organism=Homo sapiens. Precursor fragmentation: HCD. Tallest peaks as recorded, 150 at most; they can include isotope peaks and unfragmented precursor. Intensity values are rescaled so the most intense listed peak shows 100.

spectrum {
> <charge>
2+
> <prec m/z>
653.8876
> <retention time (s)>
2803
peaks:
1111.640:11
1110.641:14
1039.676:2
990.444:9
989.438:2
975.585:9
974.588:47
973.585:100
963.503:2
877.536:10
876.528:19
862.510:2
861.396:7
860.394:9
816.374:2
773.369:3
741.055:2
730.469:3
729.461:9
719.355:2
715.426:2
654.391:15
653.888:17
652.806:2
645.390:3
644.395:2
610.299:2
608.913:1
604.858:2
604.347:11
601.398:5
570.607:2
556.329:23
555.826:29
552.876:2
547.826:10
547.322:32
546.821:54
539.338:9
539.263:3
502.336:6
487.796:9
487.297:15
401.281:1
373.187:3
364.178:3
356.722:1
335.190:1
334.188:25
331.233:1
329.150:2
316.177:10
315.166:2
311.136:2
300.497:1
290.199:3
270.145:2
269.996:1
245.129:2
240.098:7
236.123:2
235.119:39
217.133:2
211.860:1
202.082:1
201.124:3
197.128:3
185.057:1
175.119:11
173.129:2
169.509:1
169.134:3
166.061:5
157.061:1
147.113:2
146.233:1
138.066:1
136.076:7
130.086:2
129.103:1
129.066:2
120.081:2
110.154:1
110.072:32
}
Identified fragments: y1 +R = 175.119, y3 +LL = 401.281, y4 +T = 502.336, y5 +V = 601.398, y6 +Q = 729.461, y7 +F = 876.528, y8 +P = 973.585, y8^2 = 487.297, y9 +H = 1110.641, y9^2 = 555.826, y10^2 +P = 604.347, b2 +VP = 197.128, b3 +H = 334.188, y6-NH3^2 = 356.722, y9-H2O^2 = 546.821, b3-H2O = 316.177, a2 = 169.134, precursor^2 = 653.888, int VT-CO = 173.129, int VT = 201.124, int PF-CO = 217.133, int PH = 235.119, int PF = 245.129, int PFQ = 373.187, immonium H = 110.072, immonium F = 120.081, int PH M+1 = 236.123, b3 M+1 = 335.190, y8^2 M+1 = 487.796, y9-H2O^2 M+1 = 547.322, y9-H2O^2 M+2 = 547.826, y9^2 M+1 = 556.329, precursor^2 M+1 = 654.391, y6 M+1 = 730.469, y7 M+1 = 877.536, y8 M+1 = 974.588, y8 M+2 = 975.585, y9 M+1 = 1111.640
Best match: VPHPFQVTLLR (99%)
Mods: none; Formula: C62H99N17O14; Monoisotopic mass: 1305.7557 Da; Precursor error: +3.8 ppm; Share of listed intensity explained: 83%; Bonds covered: 9 of 10; Measured neutral mass: 1305.761 Da; Order not shown by the fragments: none